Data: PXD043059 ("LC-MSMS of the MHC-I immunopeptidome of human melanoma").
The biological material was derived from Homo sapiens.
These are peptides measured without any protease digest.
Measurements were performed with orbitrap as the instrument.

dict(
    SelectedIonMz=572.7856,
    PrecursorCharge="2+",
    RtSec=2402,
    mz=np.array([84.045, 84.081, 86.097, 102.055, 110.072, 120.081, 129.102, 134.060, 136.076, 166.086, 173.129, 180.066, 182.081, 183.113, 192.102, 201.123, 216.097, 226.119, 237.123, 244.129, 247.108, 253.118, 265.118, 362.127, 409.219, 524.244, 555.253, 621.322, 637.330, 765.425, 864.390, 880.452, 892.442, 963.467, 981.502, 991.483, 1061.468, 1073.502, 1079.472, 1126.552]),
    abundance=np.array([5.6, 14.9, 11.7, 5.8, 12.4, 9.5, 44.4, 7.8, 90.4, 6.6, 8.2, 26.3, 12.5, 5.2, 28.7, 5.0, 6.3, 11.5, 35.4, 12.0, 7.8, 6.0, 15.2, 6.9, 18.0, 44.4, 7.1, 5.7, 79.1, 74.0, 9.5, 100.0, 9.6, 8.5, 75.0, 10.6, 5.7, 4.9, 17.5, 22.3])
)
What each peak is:
253.118 y2
409.219 y3
524.244 y4
637.330 y5
765.425 y6
880.452 y7
981.502 y8
265.118 b2
621.322 b5
247.108 b2-18
237.123 a2
244.129 int. DK
84.081 imm K-17
86.097 imm L/I
136.076 imm Y
Top candidate: YTDKIDRYA
Assignment confidence: very strong
Mods: none
Calculated mass: 1143.5560 Da
Error: +0.5 ppm
Intensity explained: 66%
Residues the ladder does not order: Y8-A9